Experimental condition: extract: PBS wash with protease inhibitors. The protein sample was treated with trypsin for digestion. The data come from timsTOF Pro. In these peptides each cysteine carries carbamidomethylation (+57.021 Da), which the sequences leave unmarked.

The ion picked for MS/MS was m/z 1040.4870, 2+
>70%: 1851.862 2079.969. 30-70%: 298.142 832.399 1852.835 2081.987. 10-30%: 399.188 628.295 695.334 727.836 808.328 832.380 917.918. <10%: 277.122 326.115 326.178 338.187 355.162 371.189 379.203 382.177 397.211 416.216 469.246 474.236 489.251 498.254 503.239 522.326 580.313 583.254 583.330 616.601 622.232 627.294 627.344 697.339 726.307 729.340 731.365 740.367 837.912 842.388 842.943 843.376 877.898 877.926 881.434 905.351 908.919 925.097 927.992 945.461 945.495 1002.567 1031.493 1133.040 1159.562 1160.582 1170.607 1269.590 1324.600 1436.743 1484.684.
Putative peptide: DIPAETMYDVLHDIEYR
Certainty: 0.99
Molecular formula: C92H138N22O31S | Precursor mass error: -1.2 ppm | Matched intensity: 50% | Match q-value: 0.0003 | Precursor neutral mass: 2078.959 Da
Assigned peaks: 338.19 (y2 +YR) | 580.31 (y4 +IE) | 695.33 (y5 +D) | 832.40 (y6 +H) | 945.50 (y7 +L) | 1159.56 (y9 +DV) | 842.39 (y13^2+) | 877.90 (y14^2+ +A) | 1851.86 (y15 +P) | 397.21 (b4) | 627.29 (b6 +ET) | 917.92 (y15-NH3^2+) | 379.20 (b4-H2O) | 1031.49 (prec-H2O^2+) | 2079.97 (prec) | 298.14 (int(PAE)) | 399.19 (int(PAET))